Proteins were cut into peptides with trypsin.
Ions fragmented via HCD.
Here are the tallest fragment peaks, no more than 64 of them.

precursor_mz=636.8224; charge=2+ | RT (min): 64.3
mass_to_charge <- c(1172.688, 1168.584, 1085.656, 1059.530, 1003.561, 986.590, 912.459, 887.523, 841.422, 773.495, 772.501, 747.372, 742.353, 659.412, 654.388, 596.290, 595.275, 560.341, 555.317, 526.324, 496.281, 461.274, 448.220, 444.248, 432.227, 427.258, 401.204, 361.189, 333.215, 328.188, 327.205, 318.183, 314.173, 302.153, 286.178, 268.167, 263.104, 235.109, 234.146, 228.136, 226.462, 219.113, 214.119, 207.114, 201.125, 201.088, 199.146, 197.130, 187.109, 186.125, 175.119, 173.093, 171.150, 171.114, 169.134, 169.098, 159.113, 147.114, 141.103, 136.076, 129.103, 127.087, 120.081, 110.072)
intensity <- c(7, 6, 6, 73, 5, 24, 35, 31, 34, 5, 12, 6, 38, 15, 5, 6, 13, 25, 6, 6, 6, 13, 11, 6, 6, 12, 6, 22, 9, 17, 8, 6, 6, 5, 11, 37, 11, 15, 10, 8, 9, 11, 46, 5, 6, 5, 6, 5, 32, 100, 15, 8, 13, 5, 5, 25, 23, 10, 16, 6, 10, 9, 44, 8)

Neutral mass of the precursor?
The neutral mass is 1271.630 Da, from (m/z − 1.00728) × 2.

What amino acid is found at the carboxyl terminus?
Arginine (R).

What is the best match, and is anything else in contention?
NVFAVFFSGER (99%)

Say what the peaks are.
[(120.081, "imm F"), (171.114, "int AV"), (175.119, "y1"), (186.125, "a2"), (207.114, "int FS-CO"), (214.119, "b2"), (219.113, "int FA"), (235.109, "int FS"), (318.183, "int VFA"), (361.189, "b3"), (432.227, "b4"), (448.220, "y4"), (742.353, "y6"), (841.422, "y7"), (912.459, "b8"), (1059.530, "y9")]